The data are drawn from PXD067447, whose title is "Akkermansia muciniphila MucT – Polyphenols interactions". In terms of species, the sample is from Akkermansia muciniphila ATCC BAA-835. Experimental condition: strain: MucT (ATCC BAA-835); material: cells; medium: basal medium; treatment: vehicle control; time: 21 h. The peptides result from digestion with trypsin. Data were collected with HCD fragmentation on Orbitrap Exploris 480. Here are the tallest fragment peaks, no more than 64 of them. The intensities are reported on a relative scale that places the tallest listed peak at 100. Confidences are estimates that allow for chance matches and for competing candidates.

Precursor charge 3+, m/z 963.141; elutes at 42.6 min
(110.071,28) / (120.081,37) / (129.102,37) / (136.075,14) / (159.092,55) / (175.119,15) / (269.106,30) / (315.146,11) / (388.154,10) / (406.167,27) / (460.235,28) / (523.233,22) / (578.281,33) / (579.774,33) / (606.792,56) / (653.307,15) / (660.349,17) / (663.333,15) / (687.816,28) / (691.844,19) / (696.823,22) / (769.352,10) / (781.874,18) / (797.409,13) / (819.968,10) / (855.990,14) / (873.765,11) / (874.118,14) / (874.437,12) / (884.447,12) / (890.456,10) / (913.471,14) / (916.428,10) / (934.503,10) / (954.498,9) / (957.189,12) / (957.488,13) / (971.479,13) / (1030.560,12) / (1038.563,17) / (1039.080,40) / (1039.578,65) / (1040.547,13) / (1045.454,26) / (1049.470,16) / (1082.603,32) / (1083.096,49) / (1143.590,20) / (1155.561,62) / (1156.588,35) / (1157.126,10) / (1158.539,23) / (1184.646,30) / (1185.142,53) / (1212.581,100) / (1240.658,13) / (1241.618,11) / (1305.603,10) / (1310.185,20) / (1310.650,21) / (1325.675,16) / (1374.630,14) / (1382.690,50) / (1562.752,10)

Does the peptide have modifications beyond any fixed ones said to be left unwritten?
The answer is no.

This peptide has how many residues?
Number of residues: 26.

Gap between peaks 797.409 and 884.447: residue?
The peaks are 87.038 apart, matching serine (S) with residue mass 87.032.

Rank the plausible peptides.
MHHYSIFELFSIGIGPSSSHTVGPMR
Certainty: very strong, 99%
Next best: -

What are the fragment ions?
  175.119 y1
  460.235 y4
  660.349 y6
  797.409 y7
  884.447 y8
  971.479 y9
  1155.561 y11
  578.281 y11²⁺
  1212.581 y12
  606.792 y12²⁺
  1325.675 y13
  663.333 y13²⁺
  1382.690 y14
  691.844 y14²⁺
  1241.618 y23²⁺
  269.106 b2
  406.167 b3
  769.352 b6
  916.428 b7
  1045.454 b8
  523.233 b8²⁺
  1158.539 b9
  579.774 b9²⁺
  1305.603 b10
  653.307 b10²⁺
  696.823 b11²⁺
  1562.752 b13
  781.874 b13²⁺
  913.471 y18-NH3²⁺
  388.154 b3-H2O
  1374.630 b11-H2O
  687.816 b11-H2O²⁺
  110.071 imm(H)
  120.081 imm(F)
  136.075 imm(Y)

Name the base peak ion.
m/z: 1212.581 | Ion: y12 | Description: the last 12 residues (GPSSSHTVGPMR), charge 1+